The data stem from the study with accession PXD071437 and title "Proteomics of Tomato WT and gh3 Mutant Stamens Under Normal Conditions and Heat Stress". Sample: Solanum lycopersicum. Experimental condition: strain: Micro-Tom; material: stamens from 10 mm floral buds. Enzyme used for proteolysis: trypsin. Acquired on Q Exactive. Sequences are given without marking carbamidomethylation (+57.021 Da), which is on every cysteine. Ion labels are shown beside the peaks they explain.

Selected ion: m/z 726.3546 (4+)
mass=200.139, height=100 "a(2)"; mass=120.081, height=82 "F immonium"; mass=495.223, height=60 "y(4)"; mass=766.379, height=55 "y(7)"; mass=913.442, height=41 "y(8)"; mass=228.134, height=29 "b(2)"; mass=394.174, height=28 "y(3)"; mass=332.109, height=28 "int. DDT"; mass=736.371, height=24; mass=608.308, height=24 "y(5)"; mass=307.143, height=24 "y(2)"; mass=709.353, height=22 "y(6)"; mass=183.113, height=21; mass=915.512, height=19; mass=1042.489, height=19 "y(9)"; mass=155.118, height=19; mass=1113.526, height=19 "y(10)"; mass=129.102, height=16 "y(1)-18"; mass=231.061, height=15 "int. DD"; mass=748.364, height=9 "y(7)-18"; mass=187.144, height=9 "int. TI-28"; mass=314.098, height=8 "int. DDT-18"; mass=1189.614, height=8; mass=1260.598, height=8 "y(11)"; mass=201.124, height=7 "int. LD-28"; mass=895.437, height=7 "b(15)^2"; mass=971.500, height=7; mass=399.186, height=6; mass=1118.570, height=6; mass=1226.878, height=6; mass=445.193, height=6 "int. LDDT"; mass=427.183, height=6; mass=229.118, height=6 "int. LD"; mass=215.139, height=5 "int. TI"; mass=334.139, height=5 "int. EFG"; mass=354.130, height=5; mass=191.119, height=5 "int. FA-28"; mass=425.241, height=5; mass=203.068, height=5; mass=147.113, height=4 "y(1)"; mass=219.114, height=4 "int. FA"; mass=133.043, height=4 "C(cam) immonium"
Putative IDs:
* NLDDTIDDEKLKELFAEFGTITSCK, 99%
Modified residues: only the fixed ones
Chemical formula: C126H200N30O46S
Calculated mass: 2901.3954 Da
Precursor mass error: -2.1 ppm
Intensity explained: 83%
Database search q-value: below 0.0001